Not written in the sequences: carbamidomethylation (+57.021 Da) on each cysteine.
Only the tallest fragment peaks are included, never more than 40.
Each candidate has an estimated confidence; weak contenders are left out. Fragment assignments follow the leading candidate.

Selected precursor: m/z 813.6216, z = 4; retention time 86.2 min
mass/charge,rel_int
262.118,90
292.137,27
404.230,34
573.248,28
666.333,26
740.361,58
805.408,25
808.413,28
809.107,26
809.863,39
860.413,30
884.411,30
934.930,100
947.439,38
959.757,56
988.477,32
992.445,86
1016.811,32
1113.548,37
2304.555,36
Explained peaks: y8 at 988.48, y12++ at 740.36, y14++ +CQ at 884.41, y15++ +T at 934.93, y16++ +D at 992.45, y25+++ at 959.76, b3 +GFG at 262.12, b7 at 666.33, b9 +GH at 860.41, b10 +S at 947.44, precursor-H2O++++ at 809.11, internal-GPH at 292.14
What it could be:
1. GFGLGPHGHSPSHDTCQYNTLNAEEDRVR: fairly confident
Modified residues: only the fixed ones | Error: -0.8 ppm | Matched intensity: 70% | Bond coverage: 10 of 28 | Precursor neutral mass: 3250.457 Da

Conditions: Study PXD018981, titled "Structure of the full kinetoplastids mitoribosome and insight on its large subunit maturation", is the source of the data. Species in the dataset: Leishmania tarentolae and Trypanosoma cruzi cruzi. Protein cleavage by trypsin. The instrument was Q Exactive.